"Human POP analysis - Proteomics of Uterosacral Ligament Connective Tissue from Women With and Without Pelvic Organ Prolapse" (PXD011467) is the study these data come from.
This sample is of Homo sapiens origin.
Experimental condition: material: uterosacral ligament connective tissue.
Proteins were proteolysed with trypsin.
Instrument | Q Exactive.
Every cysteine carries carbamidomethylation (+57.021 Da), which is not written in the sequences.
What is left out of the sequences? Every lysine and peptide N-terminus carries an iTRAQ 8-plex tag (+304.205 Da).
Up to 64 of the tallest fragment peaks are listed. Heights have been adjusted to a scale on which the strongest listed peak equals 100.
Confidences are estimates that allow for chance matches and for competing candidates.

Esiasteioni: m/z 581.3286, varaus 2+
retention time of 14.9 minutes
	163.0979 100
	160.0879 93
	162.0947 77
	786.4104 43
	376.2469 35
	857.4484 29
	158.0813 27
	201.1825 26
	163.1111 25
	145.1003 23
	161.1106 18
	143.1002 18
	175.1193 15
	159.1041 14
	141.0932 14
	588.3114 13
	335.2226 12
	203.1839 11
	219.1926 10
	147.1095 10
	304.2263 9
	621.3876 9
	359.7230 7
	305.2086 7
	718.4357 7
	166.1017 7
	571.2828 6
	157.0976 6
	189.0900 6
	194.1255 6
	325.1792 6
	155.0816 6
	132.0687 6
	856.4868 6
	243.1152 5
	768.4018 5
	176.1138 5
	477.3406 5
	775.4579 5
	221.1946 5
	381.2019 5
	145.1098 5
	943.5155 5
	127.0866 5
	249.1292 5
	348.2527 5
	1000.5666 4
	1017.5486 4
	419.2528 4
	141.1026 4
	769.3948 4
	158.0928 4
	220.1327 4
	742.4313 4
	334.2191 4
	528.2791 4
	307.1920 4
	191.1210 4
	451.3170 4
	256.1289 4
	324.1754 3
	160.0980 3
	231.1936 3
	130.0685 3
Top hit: APTPGTASR
Reliability: high
Other candidates: -
Modified residues: only the fixed ones
Elemental formula: C42[13C]7H84N15[15N]O16
Calculated mass: 1160.6456 Da
Precursor mass error: -2.6 ppm
Intensity explained: 16%
Backbone bonds with an ion: 3 of 8
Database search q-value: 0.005
Species: Homo sapiens
Order not shown by the fragments: P2-T3, P4-S8
Fragment matches:
	163.0979 100 ?
	160.0879 93 ?
	162.0947 77 ?
	786.4104 43 y8
	376.2469 35 b1
	857.4484 29 ?
	158.0813 27 ?
	201.1825 26 ?
	163.1111 25 ?
	145.1003 23 ?
	161.1106 18 ?
	143.1002 18 ?
	175.1193 15 y1
	159.1041 14 ?
	141.0932 14 ?
	588.3114 13 y6
	335.2226 12 ?
	203.1839 11 ?
	219.1926 10 ?
	147.1095 10 ?
	304.2263 9 ?
	621.3876 9 ?
	359.7230 7 ?
	305.2086 7 ?
	718.4357 7 ?
	166.1017 7 ?
	571.2828 6 y6-NH3
	157.0976 6 ?
	189.0900 6 ?
	194.1255 6 ?
	325.1792 6 ?
	155.0816 6 ?
	132.0687 6 ?
	856.4868 6 ?
	243.1152 5 ?
	768.4018 5 y8-H2O
	176.1138 5 ?
	477.3406 5 ?
	775.4579 5 ?
	221.1946 5 ?
	381.2019 5 ?
	145.1098 5 ?
	943.5155 5 ?
	127.0866 5 ?
	249.1292 5 ?
	348.2527 5 a1
	1000.5666 4 ?
	1017.5486 4 ?
	419.2528 4 ?
	141.1026 4 ?
	769.3948 4 y8-NH3
	158.0928 4 y1-NH3
	220.1327 4 ?
	742.4313 4 ?
	334.2191 4 ?
	528.2791 4 ?
	307.1920 4 ?
	191.1210 4 ?
	451.3170 4 ?
	256.1289 4 ?
	324.1754 3 ?
	160.0980 3 ?
	231.1936 3 ?
	130.0685 3 ?